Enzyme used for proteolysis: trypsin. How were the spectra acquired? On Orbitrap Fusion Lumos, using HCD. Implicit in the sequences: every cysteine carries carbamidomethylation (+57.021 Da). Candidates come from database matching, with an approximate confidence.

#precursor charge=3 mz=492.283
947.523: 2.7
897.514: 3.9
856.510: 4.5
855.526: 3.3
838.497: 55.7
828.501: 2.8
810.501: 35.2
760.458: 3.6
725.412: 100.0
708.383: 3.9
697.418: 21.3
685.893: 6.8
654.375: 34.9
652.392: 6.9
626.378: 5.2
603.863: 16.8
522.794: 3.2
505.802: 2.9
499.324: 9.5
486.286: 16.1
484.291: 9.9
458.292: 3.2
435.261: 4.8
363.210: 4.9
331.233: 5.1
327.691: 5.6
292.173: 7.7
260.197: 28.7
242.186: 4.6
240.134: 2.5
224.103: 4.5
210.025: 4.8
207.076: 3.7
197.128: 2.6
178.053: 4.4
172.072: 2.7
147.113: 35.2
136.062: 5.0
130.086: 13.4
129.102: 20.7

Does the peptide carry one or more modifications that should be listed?
No, none.

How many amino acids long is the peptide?
Number of residues: 14.

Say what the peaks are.
y1-H2O at 129.102 | y1-NH3 at 130.086 | y1 at 147.113 | b2 at 172.072 | y2-H2O at 242.186 | y2 at 260.197 | y12+++ at 435.261 | precursor-H2O+++ at 486.286 | y9++ at 505.802 | y11++ at 603.863 | y12++ at 652.392 | y7 at 760.458 | y8 at 897.514

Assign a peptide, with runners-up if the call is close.
NGPPVIHSGIKDLK
ID confidence: almost certain, 99%